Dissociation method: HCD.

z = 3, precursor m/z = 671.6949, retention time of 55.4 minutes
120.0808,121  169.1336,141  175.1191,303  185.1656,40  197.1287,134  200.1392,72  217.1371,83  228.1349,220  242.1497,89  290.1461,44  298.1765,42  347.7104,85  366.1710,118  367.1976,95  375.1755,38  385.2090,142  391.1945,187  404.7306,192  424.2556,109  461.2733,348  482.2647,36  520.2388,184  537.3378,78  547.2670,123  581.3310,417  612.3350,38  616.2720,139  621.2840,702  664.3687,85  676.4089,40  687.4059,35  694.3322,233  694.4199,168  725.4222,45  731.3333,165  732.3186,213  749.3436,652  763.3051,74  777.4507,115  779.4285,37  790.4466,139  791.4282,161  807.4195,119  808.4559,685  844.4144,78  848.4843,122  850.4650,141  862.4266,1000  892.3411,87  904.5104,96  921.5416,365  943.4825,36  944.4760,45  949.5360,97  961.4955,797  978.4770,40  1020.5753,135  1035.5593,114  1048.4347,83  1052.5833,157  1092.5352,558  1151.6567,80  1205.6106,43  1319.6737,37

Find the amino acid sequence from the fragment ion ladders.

The precursor, m/z 671.6949 with charge state 3+, has neutral mass 2012.063 Da.

Beginning at water plus a proton (19.018), read the y ions from the C-terminus:
y1 175.1191: +156.1013 = R
y2 290.1461: +115.0270 = D
y3 391.1945: +101.0484 = T
y4 520.2388: +129.0443 = E
y5 621.2840: +101.0452 = T
y6 749.3436: +128.0596 = Q
y7 862.4266: +113.0830 = L/I
y8 961.4955: +99.0689 = V
y9 1092.5352: +131.0397 = M
y10 1205.6106: +113.0754 = L/I
How far from the last y ion to MH+? 807.46 = an unassigned stretch

b ladder, read from the N-terminal end, beginning with a proton (1.007):
b2 197.1287: +196.1214 = a gap, perhaps P + V
b3 298.1765: +101.0478 = T
b4 385.2090: +87.0325 = S
b5 482.2647: +97.0557 = P
b6 581.3310: +99.0663 = V
b7 694.4199: +113.0889 = L/I
b8 808.4559: +114.0360 = N
b9 921.5416: +113.0857 = L/I
b10 1052.5833: +131.0417 = M
b11 1151.6567: +99.0734 = V

Combined: <196.1214>TSPVLNLMVLQTETDR. These steps give only the mass of each gap. L stands for leucine or isoleucine, which have the same mass.

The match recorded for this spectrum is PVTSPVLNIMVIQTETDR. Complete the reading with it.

PV accounts for the 196.1214 gap (calc. 196.121).
Its calculated mass is 2012.061 Da, and the precursor gives 2012.063.

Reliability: 0.99
Explained peaks: a(2) (169.1336) | y(1) (175.1191) | b(2) (197.1287) | internal LN-28 (200.1392) | internal LN (228.1349) | internal IQ (242.1497) | y(2) (290.1461) | b(3) (298.1765) | y(6)-18^2 (366.1710) | b(4)-18 (367.1976) | y(6)^2 (375.1755) | b(4) (385.2090) | y(3) (391.1945) | internal PVLN (424.2556) | b(5) (482.2647) | y(4) (520.2388) | internal PVLNI (537.3378) | b(6) (581.3310) | y(5) (621.2840) | b(7)-18 (676.4089) | b(7) (694.4199) | y(6)-18 (731.3333) | y(6)-17 (732.3186) | y(6) (749.3436) | b(8)-18 (790.4466) | b(8)-17 (791.4282) | b(8) (808.4559) | y(7)-18 (844.4144) | y(7) (862.4266) | b(9)-17 (904.5104) | b(9) (921.5416) | y(8)-18 (943.4825) | y(8)-17 (944.4760) | y(8) (961.4955) | b(10)-17 (1035.5593) | b(10) (1052.5833) | y(9) (1092.5352) | b(11) (1151.6567) | y(10) (1205.6106) | y(11) (1319.6737)